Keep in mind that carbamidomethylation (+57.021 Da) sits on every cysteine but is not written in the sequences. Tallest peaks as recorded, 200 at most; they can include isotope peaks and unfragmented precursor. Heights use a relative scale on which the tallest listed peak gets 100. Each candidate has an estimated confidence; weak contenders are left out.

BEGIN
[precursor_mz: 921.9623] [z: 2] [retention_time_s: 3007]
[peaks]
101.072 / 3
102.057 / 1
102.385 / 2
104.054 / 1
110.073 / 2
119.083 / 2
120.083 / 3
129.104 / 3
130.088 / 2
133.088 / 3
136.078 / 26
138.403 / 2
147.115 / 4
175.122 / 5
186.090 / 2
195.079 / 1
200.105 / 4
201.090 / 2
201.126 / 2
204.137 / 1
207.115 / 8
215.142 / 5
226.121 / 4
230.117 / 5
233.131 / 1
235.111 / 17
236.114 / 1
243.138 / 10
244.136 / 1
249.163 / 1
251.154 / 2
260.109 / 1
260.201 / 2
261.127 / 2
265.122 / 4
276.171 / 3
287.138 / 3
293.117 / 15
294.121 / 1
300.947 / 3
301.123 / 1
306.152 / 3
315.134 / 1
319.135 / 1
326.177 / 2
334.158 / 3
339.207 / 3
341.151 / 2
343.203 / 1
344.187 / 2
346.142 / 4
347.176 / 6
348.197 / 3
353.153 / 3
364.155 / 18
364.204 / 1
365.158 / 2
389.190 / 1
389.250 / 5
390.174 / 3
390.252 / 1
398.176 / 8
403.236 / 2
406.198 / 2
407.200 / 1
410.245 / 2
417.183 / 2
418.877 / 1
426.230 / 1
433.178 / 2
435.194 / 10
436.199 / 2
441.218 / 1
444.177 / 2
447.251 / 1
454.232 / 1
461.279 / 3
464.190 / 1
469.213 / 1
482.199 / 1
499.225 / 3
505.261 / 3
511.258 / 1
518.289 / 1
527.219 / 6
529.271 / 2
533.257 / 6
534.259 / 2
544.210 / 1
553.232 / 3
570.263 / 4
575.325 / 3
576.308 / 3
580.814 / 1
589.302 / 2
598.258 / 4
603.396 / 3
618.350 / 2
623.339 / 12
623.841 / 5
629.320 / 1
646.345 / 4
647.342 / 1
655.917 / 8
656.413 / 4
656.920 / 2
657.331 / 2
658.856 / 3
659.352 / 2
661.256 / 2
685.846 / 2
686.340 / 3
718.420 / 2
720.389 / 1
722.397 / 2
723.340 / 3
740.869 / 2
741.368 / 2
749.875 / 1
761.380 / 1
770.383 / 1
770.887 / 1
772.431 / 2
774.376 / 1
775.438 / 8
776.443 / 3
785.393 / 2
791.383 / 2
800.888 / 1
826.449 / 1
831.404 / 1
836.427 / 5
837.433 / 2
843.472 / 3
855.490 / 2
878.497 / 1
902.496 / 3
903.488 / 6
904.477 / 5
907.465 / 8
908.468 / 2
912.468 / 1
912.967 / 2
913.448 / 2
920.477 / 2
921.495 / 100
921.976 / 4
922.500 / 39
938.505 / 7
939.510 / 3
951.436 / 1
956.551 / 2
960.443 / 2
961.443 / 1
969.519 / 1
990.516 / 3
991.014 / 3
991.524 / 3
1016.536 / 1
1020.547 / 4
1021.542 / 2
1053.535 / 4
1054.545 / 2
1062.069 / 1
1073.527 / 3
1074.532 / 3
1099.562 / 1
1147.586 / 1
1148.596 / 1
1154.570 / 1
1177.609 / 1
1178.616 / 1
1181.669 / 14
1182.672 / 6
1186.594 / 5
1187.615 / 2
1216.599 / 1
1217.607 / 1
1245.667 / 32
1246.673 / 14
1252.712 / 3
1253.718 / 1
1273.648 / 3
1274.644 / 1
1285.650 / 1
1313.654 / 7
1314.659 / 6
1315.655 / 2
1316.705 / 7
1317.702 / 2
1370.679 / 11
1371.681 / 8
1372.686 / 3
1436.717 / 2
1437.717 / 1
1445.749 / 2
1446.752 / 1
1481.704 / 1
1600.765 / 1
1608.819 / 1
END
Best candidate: YAYEAPQLALM(+15.99)DSNLK
Reliability: 0.99
Also possible: n/a
Elemental formula: C82H127N19O27S; Precursor error: +12.5 ppm; Explained intensity: 36%; Organism: Carnobacterium divergens; Observed mass: 1841.910 Da; Order not shown by the fragments: Y1-A2, S13-N14
What each peak is: 101.072: immonium Q | 102.057: immonium E | 104.054: immonium M | 129.104: y1-H2O | 130.088: y1-NH3 | 136.078: immonium Y | 147.115: y1 | 207.115: a2 | 235.111: b2 | 236.114: b2 iso1 | 260.201: y2 | 339.207: internal PQL | 346.142: internal AYE-H2O | 364.155: internal AYE | 365.158: internal AYE iso1 | 398.176: b3 | 410.245: internal APQL | 435.194: internal AYEA | 436.199: internal AYEA iso1 | 454.232: y8^2+ | 461.279: y4 | 499.225: a4 | 527.219: b4 | 570.263: a5 | 576.308: y5 | 598.258: b5 | 623.339: y11^2+ | 623.841: y11^2+ iso1 | 658.856: y12^2+ | 659.352: y12^2+ iso1 | 723.340: y6 | 772.431: y7-CH4SO | 836.427: y7 | 837.433: y7 iso1 | 843.472: y8-CH4SO | 907.465: y8 | 908.468: y8 iso1 | 912.967: prec-H2O^2+ | 913.448: prec-NH3^2+ | 956.551: y9-CH4SO | 1020.547: y9 | 1021.542: y9 iso1 | 1148.596: y10 | 1181.669: y11-CH4SO | 1182.672: y11-CH4SO iso1 | 1245.667: y11 | 1246.673: y11 iso1 | 1252.712: y12-CH4SO | 1253.718: y12-CH4SO iso1 | 1316.705: y12 | 1317.702: y12 iso1 | 1445.749: y13 | 1446.752: y13 iso1 | 1608.819: y14
Probable co-eluting peptide: IETQGPYDYGDTLLTR (2+), giving 175.122: y1 | 243.138: b2 | 276.171: y2 | 344.187: b3 | 529.271: b5 | 718.420: y6 | 775.438: y7 | 938.505: y8 | 1053.535: y9 | 1216.599: y10 | 1313.654: y11 | 1370.679: y12

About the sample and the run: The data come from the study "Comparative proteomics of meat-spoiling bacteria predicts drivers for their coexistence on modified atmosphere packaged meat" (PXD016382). Enzyme: trypsin. MS2 spectra: HCD, acquired on Q Exactive HF-X.